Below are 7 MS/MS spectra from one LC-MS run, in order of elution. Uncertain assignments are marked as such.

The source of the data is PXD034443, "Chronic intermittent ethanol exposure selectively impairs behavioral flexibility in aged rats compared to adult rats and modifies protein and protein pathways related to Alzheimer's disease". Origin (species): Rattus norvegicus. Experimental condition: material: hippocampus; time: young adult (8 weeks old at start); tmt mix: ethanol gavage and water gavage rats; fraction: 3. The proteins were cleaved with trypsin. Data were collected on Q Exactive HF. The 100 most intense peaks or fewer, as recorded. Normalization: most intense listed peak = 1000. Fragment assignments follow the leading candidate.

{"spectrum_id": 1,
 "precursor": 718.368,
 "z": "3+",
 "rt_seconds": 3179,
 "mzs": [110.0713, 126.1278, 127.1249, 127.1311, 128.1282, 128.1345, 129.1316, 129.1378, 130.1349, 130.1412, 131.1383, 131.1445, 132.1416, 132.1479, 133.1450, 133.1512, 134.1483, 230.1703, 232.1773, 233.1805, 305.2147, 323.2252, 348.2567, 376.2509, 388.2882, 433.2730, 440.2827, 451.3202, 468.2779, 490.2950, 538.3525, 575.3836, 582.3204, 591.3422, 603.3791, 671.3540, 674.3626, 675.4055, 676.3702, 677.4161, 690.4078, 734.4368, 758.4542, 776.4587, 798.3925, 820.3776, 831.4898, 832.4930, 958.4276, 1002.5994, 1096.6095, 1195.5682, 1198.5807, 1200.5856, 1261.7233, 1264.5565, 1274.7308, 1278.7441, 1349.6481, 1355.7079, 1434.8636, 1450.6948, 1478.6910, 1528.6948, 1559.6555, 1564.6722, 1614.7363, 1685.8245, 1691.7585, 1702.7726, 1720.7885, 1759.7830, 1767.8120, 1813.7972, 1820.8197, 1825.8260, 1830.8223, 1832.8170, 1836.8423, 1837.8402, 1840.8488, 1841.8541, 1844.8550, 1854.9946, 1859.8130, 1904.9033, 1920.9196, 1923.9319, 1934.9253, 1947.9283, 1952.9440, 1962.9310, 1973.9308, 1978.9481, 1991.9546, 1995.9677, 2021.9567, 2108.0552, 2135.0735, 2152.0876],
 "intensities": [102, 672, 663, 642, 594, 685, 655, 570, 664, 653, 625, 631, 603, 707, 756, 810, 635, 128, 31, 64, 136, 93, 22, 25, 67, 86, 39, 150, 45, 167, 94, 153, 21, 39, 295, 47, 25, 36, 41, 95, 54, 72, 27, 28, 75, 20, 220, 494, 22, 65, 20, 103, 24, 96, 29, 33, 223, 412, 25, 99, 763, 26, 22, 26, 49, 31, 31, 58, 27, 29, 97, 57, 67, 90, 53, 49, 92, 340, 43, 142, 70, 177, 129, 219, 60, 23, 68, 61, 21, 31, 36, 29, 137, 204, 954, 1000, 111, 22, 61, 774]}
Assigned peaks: nothing assigned
Matches: none found

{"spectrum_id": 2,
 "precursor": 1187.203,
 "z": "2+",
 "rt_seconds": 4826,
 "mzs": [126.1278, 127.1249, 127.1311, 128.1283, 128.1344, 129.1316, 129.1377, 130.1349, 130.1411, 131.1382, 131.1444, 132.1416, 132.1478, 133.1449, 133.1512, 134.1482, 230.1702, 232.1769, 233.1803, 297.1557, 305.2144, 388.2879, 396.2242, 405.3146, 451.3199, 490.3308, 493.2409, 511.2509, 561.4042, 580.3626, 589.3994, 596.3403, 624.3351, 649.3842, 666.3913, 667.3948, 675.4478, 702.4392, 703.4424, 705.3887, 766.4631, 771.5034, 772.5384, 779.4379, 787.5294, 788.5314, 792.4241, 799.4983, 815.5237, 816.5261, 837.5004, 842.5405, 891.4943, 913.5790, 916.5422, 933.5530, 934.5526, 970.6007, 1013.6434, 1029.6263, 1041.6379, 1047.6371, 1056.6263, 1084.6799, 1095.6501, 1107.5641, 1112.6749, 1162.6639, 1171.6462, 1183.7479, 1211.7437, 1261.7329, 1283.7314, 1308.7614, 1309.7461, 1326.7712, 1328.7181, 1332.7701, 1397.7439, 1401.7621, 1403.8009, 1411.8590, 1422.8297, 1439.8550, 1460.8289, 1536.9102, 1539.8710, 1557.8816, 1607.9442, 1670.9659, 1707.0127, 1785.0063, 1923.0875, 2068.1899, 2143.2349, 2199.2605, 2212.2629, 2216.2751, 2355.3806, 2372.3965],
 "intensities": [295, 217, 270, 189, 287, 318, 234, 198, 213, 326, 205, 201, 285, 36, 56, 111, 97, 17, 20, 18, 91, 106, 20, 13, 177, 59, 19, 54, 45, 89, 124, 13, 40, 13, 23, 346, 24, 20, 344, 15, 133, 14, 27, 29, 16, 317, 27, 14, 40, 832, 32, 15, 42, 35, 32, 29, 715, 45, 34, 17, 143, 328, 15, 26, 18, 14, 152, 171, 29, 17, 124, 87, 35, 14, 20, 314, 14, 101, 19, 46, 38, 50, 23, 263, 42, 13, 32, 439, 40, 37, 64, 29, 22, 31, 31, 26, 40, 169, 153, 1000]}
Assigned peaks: reporter ion 126.1278; reporter ion 127.1249; reporter ion 127.1311; reporter ion 128.1283; reporter ion 128.1344; reporter ion 129.1316; reporter ion 129.1377; reporter ion 130.1349; reporter ion 130.1411; reporter ion 131.1382; reporter ion 131.1444; reporter ion 132.1416; reporter ion 132.1478; reporter ion 133.1449; reporter ion 133.1512; reporter ion 134.1482; int PGAA 297.1557; cleaved tag 305.2144; int PGAAV 396.2242; a1 405.3146; y1 451.3199; b2 490.3308; int PGAAVD 511.2509; a3 561.4042; y2 580.3626; b3 589.3994; y3-H2O 649.3842; y3 667.3948; a4 675.4478; b4 703.4424; y4 766.4631; y13(2+) 779.4379; a5 788.5314; b5-NH3 799.4983; b5 816.5261; y5 837.5004; b6 913.5790; y6-H2O 916.5422; y6 934.5526; b7 970.6007; a8 1013.6434; y7-H2O 1029.6263; b8 1041.6379; y7 1047.6371; a9 1084.6799; b9-NH3 1095.6501; b9 1112.6749; y8 1162.6639; a10 1183.7479; b10 1211.7437; y9 1261.7329; b11-H2O 1308.7614; b11-NH3 1309.7461; b11 1326.7712; y10 1332.7701; y11 1403.8009; a12 1411.8590; b12-NH3 1422.8297; b12 1439.8550; y12 1460.8289; b13 1536.9102; y13-H2O 1539.8710; y13 1557.8816; b14 1607.9442; y14 1670.9659; b15 1707.0127; y15 1785.0063; b17 1923.0875
Matches:
1. K[TMTpro]GVNLPGAAVDLPAVSEK[TMTpro] [0.98]
Mods: a TMTpro tag on K1 and a TMTpro tag on K18

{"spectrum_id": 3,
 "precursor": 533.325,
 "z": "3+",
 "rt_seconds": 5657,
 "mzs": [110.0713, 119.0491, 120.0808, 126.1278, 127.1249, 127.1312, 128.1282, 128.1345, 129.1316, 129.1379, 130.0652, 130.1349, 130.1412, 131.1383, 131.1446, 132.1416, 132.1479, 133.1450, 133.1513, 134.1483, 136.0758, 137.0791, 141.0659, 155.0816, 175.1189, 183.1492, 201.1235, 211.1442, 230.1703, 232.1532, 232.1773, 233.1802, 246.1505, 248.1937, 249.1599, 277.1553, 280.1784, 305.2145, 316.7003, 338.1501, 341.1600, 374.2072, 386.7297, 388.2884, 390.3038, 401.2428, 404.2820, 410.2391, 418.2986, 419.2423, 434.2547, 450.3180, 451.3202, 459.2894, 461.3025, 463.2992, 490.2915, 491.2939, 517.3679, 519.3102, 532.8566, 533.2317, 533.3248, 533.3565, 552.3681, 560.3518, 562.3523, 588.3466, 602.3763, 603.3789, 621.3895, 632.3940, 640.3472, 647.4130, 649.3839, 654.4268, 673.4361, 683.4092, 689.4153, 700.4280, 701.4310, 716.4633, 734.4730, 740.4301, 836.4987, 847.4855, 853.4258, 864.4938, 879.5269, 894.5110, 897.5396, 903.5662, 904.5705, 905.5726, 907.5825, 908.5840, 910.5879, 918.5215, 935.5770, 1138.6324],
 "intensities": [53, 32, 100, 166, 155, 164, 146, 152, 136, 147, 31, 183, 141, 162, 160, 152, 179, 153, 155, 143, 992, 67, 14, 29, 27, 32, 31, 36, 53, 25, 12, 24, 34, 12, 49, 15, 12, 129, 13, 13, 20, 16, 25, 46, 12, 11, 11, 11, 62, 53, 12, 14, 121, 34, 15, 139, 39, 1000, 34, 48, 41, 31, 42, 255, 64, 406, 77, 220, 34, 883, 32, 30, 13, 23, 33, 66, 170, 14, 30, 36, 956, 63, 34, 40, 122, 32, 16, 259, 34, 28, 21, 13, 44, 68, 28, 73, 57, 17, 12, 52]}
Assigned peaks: reporter ion 126.1278; reporter ion 127.1249; reporter ion 127.1312; reporter ion 128.1282; reporter ion 128.1345; reporter ion 129.1316; reporter ion 129.1379; reporter ion 130.1349; reporter ion 130.1412; reporter ion 131.1383; reporter ion 131.1446; reporter ion 132.1416; reporter ion 132.1479; reporter ion 133.1450; reporter ion 133.1513; reporter ion 134.1483; Y immonium 136.0758; Y immonium M+1 137.0791; int PL-CO 183.1492; int PL 211.1442; int LY-CO 249.1599; int LY 277.1553; cleaved tag 305.2145; int PLY 374.2072; y1 451.3202; a1 463.2992; b1 491.2939; prec(3+) 533.3248; y2 552.3681; a2 560.3518; b2 588.3466; y3-H2O 603.3789; y3 621.3895; a3 673.4361; b3 701.4310; y4-H2O 716.4633; y4 734.4730; a4 836.4987; b4 864.4938; y5-H2O 879.5269; y5 897.5396
Matches:
1. [TMTpro]-WPLYLS[Dehydrated]TK[TMTpro] [0.85]
Mods: a TMTpro tag on the N-terminus, dehydration on S6 and a TMTpro tag on K8

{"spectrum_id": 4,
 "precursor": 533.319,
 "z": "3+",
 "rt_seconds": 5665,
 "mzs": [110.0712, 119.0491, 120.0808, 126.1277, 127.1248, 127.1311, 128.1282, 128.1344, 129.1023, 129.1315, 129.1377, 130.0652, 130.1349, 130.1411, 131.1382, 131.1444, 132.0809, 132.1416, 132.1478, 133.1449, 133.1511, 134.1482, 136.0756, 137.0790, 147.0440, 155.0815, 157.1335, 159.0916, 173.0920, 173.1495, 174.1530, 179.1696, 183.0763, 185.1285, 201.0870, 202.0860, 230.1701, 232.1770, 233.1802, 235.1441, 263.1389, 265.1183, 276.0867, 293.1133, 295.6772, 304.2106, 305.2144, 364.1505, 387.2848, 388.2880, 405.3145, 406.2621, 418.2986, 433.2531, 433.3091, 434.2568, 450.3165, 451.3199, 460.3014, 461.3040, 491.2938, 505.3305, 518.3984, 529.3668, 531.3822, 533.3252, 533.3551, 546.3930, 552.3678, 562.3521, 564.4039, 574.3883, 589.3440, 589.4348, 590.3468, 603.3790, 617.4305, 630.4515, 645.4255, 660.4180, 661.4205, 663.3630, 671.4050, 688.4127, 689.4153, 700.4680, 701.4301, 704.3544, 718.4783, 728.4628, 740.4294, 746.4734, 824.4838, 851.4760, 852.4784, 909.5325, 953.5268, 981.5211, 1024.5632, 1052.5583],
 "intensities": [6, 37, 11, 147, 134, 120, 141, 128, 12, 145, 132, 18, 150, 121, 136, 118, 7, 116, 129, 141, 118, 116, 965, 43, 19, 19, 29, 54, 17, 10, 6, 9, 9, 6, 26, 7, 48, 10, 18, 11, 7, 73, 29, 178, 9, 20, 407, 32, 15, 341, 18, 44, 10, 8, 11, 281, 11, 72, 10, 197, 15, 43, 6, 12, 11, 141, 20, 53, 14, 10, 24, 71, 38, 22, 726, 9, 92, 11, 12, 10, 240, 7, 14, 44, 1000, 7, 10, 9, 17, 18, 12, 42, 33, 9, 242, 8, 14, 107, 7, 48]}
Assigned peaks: nothing assigned
Matches: none found

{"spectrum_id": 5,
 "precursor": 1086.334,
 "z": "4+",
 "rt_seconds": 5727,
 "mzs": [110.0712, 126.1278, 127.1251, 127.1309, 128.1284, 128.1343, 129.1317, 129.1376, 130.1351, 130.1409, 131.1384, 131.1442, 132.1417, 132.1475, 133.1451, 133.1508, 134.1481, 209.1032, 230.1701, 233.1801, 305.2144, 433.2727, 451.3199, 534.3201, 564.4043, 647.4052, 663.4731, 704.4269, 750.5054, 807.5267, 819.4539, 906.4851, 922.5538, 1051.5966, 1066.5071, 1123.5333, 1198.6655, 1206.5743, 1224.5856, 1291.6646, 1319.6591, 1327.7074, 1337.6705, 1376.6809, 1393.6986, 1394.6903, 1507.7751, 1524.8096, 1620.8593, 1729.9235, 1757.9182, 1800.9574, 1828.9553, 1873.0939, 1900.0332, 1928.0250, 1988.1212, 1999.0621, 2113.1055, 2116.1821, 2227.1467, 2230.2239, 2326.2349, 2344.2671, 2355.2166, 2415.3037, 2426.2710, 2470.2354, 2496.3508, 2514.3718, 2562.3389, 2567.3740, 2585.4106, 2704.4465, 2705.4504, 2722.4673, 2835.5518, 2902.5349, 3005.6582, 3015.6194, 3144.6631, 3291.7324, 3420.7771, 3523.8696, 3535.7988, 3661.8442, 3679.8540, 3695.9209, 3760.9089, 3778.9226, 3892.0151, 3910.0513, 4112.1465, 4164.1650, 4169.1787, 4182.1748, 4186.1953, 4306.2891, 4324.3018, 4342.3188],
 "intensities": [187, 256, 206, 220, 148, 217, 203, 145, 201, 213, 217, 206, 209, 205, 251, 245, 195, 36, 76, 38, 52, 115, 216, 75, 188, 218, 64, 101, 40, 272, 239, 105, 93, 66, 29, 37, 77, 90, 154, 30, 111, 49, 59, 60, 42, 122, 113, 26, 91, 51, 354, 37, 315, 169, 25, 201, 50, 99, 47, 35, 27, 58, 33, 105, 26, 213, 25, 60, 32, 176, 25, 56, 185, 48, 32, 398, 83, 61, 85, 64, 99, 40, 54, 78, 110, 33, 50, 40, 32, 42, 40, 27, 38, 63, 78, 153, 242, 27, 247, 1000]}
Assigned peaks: H immonium 110.0712; reporter ion 126.1278; reporter ion 127.1251; reporter ion 127.1309; reporter ion 128.1284; reporter ion 128.1343; reporter ion 129.1317; reporter ion 129.1376; reporter ion 130.1351; reporter ion 130.1409; reporter ion 131.1384; reporter ion 131.1442; reporter ion 132.1417; reporter ion 132.1475; reporter ion 133.1451; reporter ion 133.1508; reporter ion 134.1481; int HA 209.1032; cleaved tag 305.2144; b1 433.2727; y1 451.3199; b2 534.3201; y2 564.4043; b3 647.4052; y3 663.4731; b4 704.4269; y4 750.5054; y5 807.5267; b5 819.4539; b6 906.4851; y6 922.5538; y7 1051.5966; b7 1066.5071; b8 1123.5333; y8 1198.6655; b9-H2O 1206.5743; b9 1224.5856; b10-H2O 1319.6591; y9 1327.7074; b10 1337.6705; b11-H2O 1376.6809; b11 1394.6903; b12 1507.7751; b13 1620.8593; a14 1729.9235; b14 1757.9182; a15 1800.9574; b15 1828.9553; y11 1873.0939; a16 1900.0332; b16 1928.0250; y12 1988.1212; b17 1999.0621; b18 2113.1055; y13 2116.1821; b19 2227.1467; y14 2230.2239; y15 2344.2671; b20 2355.2166; y16 2415.3037; b21 2470.2354; y17-H2O 2496.3508; y17 2514.3718; y18 2585.4106; y19-H2O 2704.4465; y19-H2O M+1 2705.4504; y19 2722.4673; y20 2835.5518; b22 2902.5349; y22 3005.6582; b23 3015.6194; b24 3144.6631; b25 3291.7324; b26 3420.7771; y27 3523.8696; b27 3535.7988; b29-H2O 3661.8442; b29 3679.8540; y29 3695.9209; b30-H2O 3760.9089; b30 3778.9226; b31 3892.0151; y31 3910.0513; prec 4342.3188
Matches:
1. [TMTpro]-QTIGN[Deamidated]SC[Carbamidomethyl]GTIGLIHAVANNQDK[TMTpro]LEFEDGSVLK[TMTpro] [0.99]
Mods: a TMTpro tag on the N-terminus, deamidation on N5, carbamidomethylation on C7, a TMTpro tag on K22 and a TMTpro tag on K32

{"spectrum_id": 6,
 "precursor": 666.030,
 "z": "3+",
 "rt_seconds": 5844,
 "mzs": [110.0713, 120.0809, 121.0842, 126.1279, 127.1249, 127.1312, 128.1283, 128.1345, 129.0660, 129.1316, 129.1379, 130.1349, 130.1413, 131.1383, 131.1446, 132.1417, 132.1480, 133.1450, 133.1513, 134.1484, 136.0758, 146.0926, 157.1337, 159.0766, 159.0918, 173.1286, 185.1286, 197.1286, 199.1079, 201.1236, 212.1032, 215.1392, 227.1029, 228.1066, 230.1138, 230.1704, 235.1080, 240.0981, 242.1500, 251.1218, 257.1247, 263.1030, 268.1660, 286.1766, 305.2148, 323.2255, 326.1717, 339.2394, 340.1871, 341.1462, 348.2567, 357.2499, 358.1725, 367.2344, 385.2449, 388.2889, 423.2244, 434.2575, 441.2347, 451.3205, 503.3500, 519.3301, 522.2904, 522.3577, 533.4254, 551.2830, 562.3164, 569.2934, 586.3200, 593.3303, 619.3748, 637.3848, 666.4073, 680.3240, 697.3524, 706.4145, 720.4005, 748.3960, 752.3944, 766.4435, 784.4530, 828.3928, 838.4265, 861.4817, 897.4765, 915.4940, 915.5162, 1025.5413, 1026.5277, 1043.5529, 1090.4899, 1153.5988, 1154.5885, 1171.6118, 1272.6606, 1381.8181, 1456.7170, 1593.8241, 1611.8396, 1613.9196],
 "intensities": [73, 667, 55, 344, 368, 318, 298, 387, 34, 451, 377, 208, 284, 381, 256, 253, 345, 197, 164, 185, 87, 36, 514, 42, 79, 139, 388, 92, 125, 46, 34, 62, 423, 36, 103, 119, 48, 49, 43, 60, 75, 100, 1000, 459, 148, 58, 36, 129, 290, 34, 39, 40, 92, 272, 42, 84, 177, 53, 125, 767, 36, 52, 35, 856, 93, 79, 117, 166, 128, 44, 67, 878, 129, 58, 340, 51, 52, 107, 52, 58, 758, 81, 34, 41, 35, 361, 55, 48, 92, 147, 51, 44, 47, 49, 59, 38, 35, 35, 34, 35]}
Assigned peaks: F immonium 120.0809; F immonium M+1 121.0842; reporter ion 126.1279; reporter ion 127.1249; reporter ion 127.1312; reporter ion 128.1283; reporter ion 128.1345; reporter ion 129.1316; reporter ion 129.1379; reporter ion 130.1349; reporter ion 130.1413; reporter ion 131.1383; reporter ion 131.1446; reporter ion 132.1417; reporter ion 132.1480; reporter ion 133.1450; reporter ion 133.1513; reporter ion 134.1484; a2 157.1337; int TV-CO 173.1286; b2 185.1286; int VP 197.1286; int PE-CO 199.1079; int TV 201.1236; int TQ-H2O 212.1032; int LT 215.1392; int PE 227.1029; int PE M+1 228.1066; int TQ 230.1138; int FD-CO 235.1080; int QQ 257.1247; int FD 263.1030; b3-H2O 268.1660; b3 286.1766; cleaved tag 305.2148; int VPE 326.1717; int PEL 340.1871; a4 357.2499; int TQQ 358.1725; b4-H2O 367.2344; b4 385.2449; int PELT 441.2347; y1 451.3205; y2 522.3577; int PELTQ 569.2934; b6-H2O 593.3303; y3-H2O 619.3748; y3 637.3848; int PELTQQ 697.3524; b7-H2O 706.4145; y4-H2O 766.4435; y4 784.4530; y5-H2O 897.4765; y5 915.4940; y6-H2O 1025.5413; y6-NH3 1026.5277; y6 1043.5529; y7-H2O 1153.5988; y7-NH3 1154.5885; y7 1171.6118; y8 1272.6606; b13-H2O 1456.7170; y11-H2O 1593.8241; y11 1611.8396
Matches:
1. ALTVPELTQQMFDAK[TMTpro] [0.99]
Mods: a TMTpro tag on K15

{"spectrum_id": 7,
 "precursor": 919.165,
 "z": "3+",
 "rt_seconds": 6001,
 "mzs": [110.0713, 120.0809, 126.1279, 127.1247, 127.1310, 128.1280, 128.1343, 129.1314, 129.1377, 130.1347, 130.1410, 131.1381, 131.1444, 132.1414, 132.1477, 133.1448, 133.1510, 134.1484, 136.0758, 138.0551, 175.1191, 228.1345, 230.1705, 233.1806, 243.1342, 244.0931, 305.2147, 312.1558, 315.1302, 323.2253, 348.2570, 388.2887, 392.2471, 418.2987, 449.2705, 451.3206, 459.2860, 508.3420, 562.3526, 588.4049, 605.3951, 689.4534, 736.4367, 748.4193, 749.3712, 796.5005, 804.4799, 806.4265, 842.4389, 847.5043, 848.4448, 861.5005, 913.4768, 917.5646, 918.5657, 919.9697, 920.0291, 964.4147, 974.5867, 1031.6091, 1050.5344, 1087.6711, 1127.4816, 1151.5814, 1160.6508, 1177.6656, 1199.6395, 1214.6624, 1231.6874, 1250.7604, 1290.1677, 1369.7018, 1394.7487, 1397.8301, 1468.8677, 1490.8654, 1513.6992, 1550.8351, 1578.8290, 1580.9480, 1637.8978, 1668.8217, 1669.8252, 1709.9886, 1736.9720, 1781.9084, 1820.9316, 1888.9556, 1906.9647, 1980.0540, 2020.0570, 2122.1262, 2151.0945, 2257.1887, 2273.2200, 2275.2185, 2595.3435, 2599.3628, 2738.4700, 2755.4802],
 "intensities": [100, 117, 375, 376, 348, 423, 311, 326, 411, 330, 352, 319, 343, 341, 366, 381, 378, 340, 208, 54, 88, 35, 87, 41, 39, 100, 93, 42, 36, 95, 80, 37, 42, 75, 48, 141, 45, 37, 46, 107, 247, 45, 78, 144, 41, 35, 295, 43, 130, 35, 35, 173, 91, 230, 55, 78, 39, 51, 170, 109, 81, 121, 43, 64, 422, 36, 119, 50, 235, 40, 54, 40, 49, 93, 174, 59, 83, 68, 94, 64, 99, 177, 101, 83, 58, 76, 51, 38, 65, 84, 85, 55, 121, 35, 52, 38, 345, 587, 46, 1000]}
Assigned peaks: reporter ion 126.1279; reporter ion 127.1247; reporter ion 127.1310; reporter ion 128.1280; reporter ion 128.1343; reporter ion 129.1314; reporter ion 129.1377; reporter ion 130.1347; reporter ion 130.1410; reporter ion 131.1381; reporter ion 131.1444; reporter ion 132.1414; reporter ion 132.1477; reporter ion 133.1448; reporter ion 133.1510; reporter ion 134.1484; int GLG 228.1345; cleaved tag 305.2147; b1 392.2471; b2 449.2705; y1 451.3206; y2 508.3420; b3 562.3526; y3 605.3951; y4 736.4367; b5 748.4193; b6 861.5005; b7 974.5867; b8 1087.6711; y9 1177.6656; a12 1550.8351; b12 1578.8290; y13 1668.8217; y13 M+1 1669.8252; y14 1781.9084; b16-H2O 1888.9556; b16 1906.9647; b17 2020.0570; b18 2151.0945; prec 2755.4802
Matches:
1. [TMTpro]-SGLGELILPENEPGSSIMPGK[TMTpro] and a sodium ion in place of a proton (+21.982 Da), position not fixed by the fragments [0.90]